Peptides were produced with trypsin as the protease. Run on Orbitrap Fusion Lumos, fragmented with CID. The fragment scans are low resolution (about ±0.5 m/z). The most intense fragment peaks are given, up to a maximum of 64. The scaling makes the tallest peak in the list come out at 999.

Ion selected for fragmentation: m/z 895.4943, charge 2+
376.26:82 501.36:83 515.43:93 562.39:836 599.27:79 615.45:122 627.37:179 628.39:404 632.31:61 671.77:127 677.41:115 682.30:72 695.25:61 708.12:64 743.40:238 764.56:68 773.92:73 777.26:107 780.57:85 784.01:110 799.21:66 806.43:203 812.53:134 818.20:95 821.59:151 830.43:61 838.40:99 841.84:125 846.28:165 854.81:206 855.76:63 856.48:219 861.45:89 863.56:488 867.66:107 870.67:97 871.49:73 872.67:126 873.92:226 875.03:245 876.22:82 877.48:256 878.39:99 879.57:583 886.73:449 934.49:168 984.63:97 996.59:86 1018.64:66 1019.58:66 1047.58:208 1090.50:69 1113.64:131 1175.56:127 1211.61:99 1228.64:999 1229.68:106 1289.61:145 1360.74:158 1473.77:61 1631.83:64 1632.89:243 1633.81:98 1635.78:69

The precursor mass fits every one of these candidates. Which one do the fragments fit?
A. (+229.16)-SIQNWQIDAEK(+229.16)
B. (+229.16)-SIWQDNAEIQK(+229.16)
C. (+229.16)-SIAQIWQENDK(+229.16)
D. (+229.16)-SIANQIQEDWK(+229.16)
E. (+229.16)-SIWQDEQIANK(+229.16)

Option D. Matching b and y ions: 3 for A, 3 for B, 5 for C, 17 for D and 4 for E.

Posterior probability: 0.99
Peak annotations: y1 (376.26); b3 (501.36); y6-H2O 2+ (515.43); y2 (562.39); b4 (615.45); y3 (677.41); b5 (743.40); y4 (806.43); b6 (856.48); precursor-H2O 2+ (886.73); y5 (934.49); b7 (984.63); y6 (1047.58); b8 (1113.64); y7 (1175.56); b9-NH3 (1211.61); b9 (1228.64); b9 isotope (1229.68); y8 (1289.61); y9 (1360.74); y10 (1473.77)